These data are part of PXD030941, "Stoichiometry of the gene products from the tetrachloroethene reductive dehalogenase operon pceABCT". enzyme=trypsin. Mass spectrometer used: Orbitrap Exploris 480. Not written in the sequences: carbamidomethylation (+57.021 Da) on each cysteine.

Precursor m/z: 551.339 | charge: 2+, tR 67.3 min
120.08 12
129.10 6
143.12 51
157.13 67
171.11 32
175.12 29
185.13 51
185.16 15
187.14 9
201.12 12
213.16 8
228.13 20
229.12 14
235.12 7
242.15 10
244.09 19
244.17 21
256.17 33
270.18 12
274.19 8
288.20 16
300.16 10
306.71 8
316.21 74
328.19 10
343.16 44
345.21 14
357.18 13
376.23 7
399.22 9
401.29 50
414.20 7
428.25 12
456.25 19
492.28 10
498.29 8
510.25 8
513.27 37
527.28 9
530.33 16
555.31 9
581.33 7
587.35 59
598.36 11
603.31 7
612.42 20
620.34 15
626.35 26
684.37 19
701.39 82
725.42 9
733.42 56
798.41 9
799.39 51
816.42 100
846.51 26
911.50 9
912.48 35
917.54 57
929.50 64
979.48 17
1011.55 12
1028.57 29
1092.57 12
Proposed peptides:
1. ALAILQFTPK (99%)
Modified residues: none; Chemical formula: C53H88N12O13; Intensity explained: 25%; Bond coverage: 7 of 9
Peak annotations:
157.13 a2
917.54 y8
733.42 y6
185.13 b2
256.17 b3
846.51 y7
244.17 y2
620.34 y5
345.21 y3
120.08 immonium F
492.28 y4
328.19 y3-NH3
603.31 y5-NH3
129.10 y1-H2O